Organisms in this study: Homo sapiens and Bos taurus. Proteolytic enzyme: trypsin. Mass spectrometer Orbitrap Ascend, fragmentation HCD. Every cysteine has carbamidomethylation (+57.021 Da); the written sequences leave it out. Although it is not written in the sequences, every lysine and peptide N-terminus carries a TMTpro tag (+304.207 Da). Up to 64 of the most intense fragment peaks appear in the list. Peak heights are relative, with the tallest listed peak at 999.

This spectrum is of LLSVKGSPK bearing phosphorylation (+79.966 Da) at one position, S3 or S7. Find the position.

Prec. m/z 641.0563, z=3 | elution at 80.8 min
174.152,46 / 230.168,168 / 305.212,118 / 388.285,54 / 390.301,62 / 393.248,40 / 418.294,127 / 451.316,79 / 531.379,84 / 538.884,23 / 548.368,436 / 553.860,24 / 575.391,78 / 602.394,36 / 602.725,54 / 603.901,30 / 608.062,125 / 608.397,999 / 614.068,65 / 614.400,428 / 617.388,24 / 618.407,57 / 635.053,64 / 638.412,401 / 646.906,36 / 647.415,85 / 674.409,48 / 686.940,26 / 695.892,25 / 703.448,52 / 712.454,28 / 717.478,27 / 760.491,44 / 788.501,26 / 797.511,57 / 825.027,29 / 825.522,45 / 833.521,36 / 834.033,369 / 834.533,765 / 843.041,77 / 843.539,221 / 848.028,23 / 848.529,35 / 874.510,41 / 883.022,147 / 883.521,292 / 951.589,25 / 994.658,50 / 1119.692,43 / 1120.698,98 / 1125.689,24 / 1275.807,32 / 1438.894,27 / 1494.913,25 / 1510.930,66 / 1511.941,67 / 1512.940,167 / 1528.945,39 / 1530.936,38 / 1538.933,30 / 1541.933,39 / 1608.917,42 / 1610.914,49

b5 2+ at 575.391, b3 at 618.407 and b4 at 717.478 will fit S7 but will not fit S3. The modification resides on S7; written in full, LLSVKGS(ph)PK.

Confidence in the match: confident, 99%
Fragment ions: intact tag (305.212); a1 (390.301); b1 (418.294); y1 (451.316); b2 (531.379); y2 (548.368); y5-H3PO4 2+ (553.860); b5 2+ (575.391); b6 2+ (603.901); precursor-H3PO4 3+ (608.397); y3-H3PO4 (617.388); b3 (618.407); precursor-H2O 3+ (635.053); b7-H3PO4 2+ (638.412); y7-H3PO4 2+ (646.906); y4-H3PO4 (674.409); b8-H3PO4 2+ (686.940); y7 2+ (695.892); y8-H3PO4 2+ (703.448); b4 (717.478); b7-H3PO4 (1275.807)